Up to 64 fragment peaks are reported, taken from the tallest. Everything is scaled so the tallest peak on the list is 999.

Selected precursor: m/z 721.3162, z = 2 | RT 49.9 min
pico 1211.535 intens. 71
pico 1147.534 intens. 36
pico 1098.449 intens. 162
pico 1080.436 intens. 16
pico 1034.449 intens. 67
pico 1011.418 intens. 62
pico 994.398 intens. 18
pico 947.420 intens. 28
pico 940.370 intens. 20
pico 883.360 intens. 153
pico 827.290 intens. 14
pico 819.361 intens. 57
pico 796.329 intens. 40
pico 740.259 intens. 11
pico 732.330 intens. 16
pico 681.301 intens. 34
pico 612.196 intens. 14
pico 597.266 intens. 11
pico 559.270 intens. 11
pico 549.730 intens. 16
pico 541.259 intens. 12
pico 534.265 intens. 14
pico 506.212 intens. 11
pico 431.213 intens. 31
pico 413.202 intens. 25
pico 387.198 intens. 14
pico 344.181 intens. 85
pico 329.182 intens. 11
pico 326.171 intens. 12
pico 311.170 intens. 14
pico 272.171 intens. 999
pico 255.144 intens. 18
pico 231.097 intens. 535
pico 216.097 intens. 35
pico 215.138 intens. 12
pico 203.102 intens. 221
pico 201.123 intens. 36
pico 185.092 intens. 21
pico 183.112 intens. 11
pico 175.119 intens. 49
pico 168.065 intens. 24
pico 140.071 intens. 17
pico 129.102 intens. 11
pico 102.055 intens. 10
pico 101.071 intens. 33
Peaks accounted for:
m/z 272.171: y2
m/z 231.097: b2
m/z 203.102: a2
m/z 1098.449: y9
m/z 883.360: y7
m/z 344.181: b3
m/z 1211.535: y10
m/z 1034.449: y9-CH4SO
m/z 1011.418: y8
m/z 819.361: y7-CH4SO
m/z 175.119: y1
m/z 796.329: y6
m/z 1147.534: y10-CH4SO
m/z 201.123: int LS
m/z 216.097: int SQ
m/z 681.301: y5
m/z 101.071: immonium Q
m/z 431.213: b4
m/z 947.420: y8-CH4SO
m/z 413.202: b4-H2O
m/z 994.398: y8-NH3
m/z 255.144: y2-NH3
m/z 549.730: y9++
m/z 732.330: y6-CH4SO
m/z 1080.436: y9-H2O
m/z 387.198: y3
m/z 311.170: int LSQ-H2O
m/z 534.265: y4
m/z 541.259: b5-H2O
m/z 326.171: b3-H2O
m/z 506.212: y8++
m/z 559.270: b5
m/z 183.112: int LS-H2O
m/z 329.182: int LSQ
m/z 597.266: y10-H2O++
m/z 102.055: immonium E
ID: TELSQSDM(+15.99)FDPR, firm, 99%
Precursor error: -0.9 ppm
Intensity explained: 95%
Cleavages seen: 10 of 11
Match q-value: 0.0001
Observed mass: 1440.618 Da
Residues the ladder does not order: T1-E2

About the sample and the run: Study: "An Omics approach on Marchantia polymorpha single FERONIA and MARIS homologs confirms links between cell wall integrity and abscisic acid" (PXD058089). Species of origin: Marchantia polymorpha. Sample conditions: run type: fraction series; material: thallus with rhizoids; pooled conditions: Tak-1, Tak-2, Mpfer-1, Mpmri-1; extract: strong cation exchange fractionation; fraction: SCX fraction 5. Cleavage enzyme: trypsin. Run on Q Exactive Plus, fragmented with HCD.